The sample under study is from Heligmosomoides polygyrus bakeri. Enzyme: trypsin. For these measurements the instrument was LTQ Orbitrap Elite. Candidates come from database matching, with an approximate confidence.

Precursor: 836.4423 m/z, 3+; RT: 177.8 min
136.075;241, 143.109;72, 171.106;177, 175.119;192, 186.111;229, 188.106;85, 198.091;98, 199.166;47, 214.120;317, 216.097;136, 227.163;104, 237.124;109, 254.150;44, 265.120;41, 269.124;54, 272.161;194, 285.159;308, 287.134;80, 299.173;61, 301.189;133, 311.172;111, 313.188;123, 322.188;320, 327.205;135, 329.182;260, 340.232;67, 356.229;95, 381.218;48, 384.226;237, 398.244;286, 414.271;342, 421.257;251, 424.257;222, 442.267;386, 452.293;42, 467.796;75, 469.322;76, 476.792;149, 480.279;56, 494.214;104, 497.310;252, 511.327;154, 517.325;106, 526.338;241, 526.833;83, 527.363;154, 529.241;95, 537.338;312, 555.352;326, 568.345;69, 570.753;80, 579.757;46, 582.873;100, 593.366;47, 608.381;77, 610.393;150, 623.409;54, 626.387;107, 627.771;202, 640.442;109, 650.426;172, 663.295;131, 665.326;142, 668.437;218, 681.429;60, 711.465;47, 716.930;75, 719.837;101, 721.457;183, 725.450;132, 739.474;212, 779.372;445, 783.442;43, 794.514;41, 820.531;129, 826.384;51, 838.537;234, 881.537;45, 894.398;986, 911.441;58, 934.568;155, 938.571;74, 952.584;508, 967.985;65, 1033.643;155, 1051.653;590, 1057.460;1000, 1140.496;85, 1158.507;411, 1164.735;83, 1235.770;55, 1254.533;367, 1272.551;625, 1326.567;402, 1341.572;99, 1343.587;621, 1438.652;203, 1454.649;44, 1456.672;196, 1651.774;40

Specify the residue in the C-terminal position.
Arginine, written R.

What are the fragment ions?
{"y1": 175.119, "y2": 322.188, "y3": 421.257, "y5": 665.326, "y6": 779.372, "y7": 894.398, "y8": 1057.460, "y9": 1158.507, "y9²⁺": 579.757, "y10": 1272.551, "y11": 1343.587, "y12": 1456.672, "b3": 272.161, "b4": 329.182, "b5": 442.267, "b6": 555.352, "b7": 668.437, "b8": 739.474, "b9": 838.537, "b10": 952.584, "b11": 1051.653, "b12": 1164.735, "b13": 1235.770, "y9-H2O": 1140.496, "y9-H2O²⁺": 570.753, "y10-H2O": 1254.533, "y10-H2O²⁺": 627.771, "y11-NH3": 1326.567, "y11-H2O²⁺": 663.295, "y12-H2O": 1438.652, "y12-H2O²⁺": 719.837, "y14-H2O": 1651.774, "y14-H2O²⁺": 826.384, "y16-H2O²⁺": 911.441, "y17-H2O²⁺": 967.985, "b3-H2O": 254.150, "b4-H2O": 311.172, "b5-H2O": 424.257, "b6-H2O": 537.338, "b7-H2O": 650.426, "b8-H2O": 721.457, "b9-H2O": 820.531, "b10-H2O": 934.568, "b11-H2O": 1033.643, "a4": 301.189, "a5": 414.271, "a7": 640.442, "int VN": 214.120, "int NT": 216.097, "int TY-CO": 237.124, "int TY": 265.120, "int ANT-H2O": 269.124, "int ANT": 287.134, "int LAN": 299.173, "int VNV": 313.188, "int NVL": 327.205, "int AVNV": 384.226, "imm Y": 136.075}

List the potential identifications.
1. LGTGLLLAVNVLANTYDNEDVFR, probability 0.99

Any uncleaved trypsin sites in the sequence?
Missed sites: 0.

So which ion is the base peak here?
What appears at m/z 1057.460 is y8, namely the last 8 residues (YDNEDVFR), charge 1+.